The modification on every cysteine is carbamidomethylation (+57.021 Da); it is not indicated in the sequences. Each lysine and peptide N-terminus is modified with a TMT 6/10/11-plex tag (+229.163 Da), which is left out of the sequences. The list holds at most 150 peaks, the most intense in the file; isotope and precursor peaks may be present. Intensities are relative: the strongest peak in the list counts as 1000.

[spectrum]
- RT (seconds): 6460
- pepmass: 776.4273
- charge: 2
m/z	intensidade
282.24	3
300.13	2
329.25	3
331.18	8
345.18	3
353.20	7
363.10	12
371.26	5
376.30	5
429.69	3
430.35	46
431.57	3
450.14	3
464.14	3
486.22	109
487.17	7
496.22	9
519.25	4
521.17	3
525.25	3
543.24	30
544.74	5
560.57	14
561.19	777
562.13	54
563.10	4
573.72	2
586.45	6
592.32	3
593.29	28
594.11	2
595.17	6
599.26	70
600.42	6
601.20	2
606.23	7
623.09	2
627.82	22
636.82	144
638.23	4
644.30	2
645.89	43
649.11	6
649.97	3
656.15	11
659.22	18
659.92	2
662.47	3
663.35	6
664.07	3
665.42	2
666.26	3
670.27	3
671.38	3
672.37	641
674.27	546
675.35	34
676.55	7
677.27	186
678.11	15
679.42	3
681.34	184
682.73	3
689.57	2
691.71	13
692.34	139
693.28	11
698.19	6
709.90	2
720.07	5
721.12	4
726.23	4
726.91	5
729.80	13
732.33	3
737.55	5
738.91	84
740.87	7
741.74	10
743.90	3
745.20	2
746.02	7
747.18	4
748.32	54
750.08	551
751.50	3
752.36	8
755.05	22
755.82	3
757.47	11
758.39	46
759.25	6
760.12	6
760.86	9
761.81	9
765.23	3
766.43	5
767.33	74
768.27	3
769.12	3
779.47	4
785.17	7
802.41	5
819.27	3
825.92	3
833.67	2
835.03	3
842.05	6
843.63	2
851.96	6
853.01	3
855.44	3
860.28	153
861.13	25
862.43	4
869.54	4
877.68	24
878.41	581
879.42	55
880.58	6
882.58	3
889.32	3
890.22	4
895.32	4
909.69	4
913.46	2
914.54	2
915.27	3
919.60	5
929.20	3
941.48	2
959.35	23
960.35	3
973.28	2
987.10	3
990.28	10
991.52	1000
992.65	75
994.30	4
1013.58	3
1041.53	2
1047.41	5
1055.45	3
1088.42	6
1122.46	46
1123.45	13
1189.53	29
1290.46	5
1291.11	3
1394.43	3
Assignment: TVYVSVLPTTADG
Probability: 0.99
Alternative assignments: n/a
Modifications: only the fixed ones; Elemental formula: C67[13C]4H115N14[15N]O23; Mass error: +0.4 ppm; Bond coverage: 6 of 12; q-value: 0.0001; Protein match: Isoleucine--tRNA ligase, cytoplasmic (Iars1, Q8BU30); Location: 1250-1262; Species: Mus musculus
Matched peaks: b2 at 430.35; y6-H2O at 543.24; y6 at 561.19; y6 M+1 at 562.13; b3 at 593.29; b3 M+1 at 594.11; y7 at 674.27; b4 at 692.34; b4 M+1 at 693.28; precursor-H2O²⁺ at 767.33; y9 at 860.28; y9 M+1 at 861.13; b6 at 878.41; b6 M+1 at 879.42; y10 at 959.35; y10 M+1 at 960.35; b7 at 991.52; b7 M+1 at 992.65; y11 at 1122.46; y11 M+1 at 1123.45; b9 at 1189.53

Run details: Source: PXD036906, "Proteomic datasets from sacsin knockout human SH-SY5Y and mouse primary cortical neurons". Sample origin: Mus musculus. Digestion was done with trypsin. MS/MS fragmentation: CID. Fragments were measured at unit resolution, so match them within 0.5 m/z.